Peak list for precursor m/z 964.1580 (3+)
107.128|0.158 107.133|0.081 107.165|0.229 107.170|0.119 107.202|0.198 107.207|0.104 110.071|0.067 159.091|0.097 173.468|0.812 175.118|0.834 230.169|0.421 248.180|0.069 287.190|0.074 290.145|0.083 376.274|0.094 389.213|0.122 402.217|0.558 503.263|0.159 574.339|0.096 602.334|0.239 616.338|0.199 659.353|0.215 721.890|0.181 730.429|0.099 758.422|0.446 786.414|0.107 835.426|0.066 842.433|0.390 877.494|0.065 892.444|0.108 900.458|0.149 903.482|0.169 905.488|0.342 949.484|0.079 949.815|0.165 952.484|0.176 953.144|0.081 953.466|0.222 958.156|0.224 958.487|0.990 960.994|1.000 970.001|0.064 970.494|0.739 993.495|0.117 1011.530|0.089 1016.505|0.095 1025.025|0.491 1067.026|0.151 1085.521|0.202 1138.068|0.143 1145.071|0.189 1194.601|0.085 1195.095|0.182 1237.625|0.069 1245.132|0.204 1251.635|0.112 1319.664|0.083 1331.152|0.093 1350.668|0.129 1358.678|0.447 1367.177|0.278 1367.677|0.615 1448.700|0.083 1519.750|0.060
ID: [+229.1629]-GDTVGVFWNNEK[+229.1629]DQPENIVDR
Conf.: high
PTMs: a TMT 6/10/11-plex tag on the N-terminus and a TMT 6/10/11-plex tag on K12 | Formula: C121[13C]8H198N32[15N]2O41 | Calculated mass: 2889.4663 Da | Share of listed intensity explained: 74% | Bond coverage: 18 of 20 | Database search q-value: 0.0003 | Protein's organism: Chaetomium thermophilum | Precursor neutral mass: 2889.452 Da | Order taken from the database: P15-E16
What each peak is: immonium W at 159.091; y1 at 175.118; cleaved tag at 230.169; b1 at 287.190; y2 at 290.145; y3 at 389.213; b2 at 402.217; b3 at 503.263; a4 at 574.339; b4 at 602.334; y5 at 616.338; b5 at 659.353; y10²⁺ at 721.890; a6 at 730.429; b6 at 758.422; y11²⁺ at 786.414; y7 at 842.433; a7 at 877.494; y13²⁺ at 900.458; b12²⁺ at 903.482; b7 at 905.488; y8-H2O at 952.484; y8-NH3 at 953.466; p-H2O³⁺ at 958.156; p-NH3³⁺ at 958.487; b13²⁺ at 960.994; y8 at 970.494; y14²⁺ at 993.495; b14-NH3²⁺ at 1016.505; b14²⁺ at 1025.025; y15²⁺ at 1067.026; y9 at 1085.521; b16²⁺ at 1138.068; y17²⁺ at 1145.071; y18²⁺ at 1194.601; b17²⁺ at 1195.095; y19²⁺ at 1245.132; b18²⁺ at 1251.635; b10 at 1319.664; b20²⁺ at 1358.678; b11 at 1448.700

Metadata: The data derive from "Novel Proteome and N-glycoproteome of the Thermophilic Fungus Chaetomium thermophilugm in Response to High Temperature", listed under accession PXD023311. Sampled organism(s): Thermochaetoides thermophila. Sample conditions: strain: CGMCC 3.17990; material: mycelium; medium: CCM medium; time: 3 days growth; temperature: 30, 50 and 55 °C mixed in one TMT set; fraction: 11. The proteins had been digested by trypsin. Recorded with HCD fragmentation (instrument: Q Exactive Plus).